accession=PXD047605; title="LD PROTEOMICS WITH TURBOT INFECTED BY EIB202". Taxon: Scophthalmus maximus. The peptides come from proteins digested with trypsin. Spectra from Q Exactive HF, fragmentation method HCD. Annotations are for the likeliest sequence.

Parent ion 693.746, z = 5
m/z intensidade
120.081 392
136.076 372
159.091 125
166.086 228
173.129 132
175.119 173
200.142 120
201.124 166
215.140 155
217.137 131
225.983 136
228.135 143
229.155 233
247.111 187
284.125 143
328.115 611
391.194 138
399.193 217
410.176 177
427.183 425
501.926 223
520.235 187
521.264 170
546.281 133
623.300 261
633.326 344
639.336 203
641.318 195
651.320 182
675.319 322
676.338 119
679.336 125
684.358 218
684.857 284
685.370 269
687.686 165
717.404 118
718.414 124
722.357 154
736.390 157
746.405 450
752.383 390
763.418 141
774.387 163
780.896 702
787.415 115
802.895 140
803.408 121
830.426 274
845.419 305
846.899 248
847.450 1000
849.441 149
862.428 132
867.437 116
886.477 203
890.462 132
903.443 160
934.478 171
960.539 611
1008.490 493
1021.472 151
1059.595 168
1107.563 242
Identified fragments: 120.081 F immonium | 136.076 Y immonium | 175.119 y_1 | 247.111 b_2 | 284.125 internal GPE | 410.176 b_3 | 501.926 y_13^3 | 546.281 y_4 | 639.336 y_11^2 | 651.320 b_6 | 675.319 y_5 | 722.357 b_7 | 752.383 y_13^2 | 774.387 y_6 | 780.896 y_14^2 | 830.426 y_15^2 | 845.419 y_7 | 846.899 b_17^2 | 903.443 b_18^2 | 1008.490 y_8 | 1107.563 y_9
Assignment: VM(+15.99)YLGAASGTTVSHVSDIVGPEGLVYAVEFSHR
How sure: 0.99
Could also be: none in contention
Modified residues: oxidation on M2; Chemical formula: C154H238N40O49S; Calculated mass: 3463.7082 Da; Share of listed intensity explained: 37%; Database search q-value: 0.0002; Observed mass: 3463.694 Da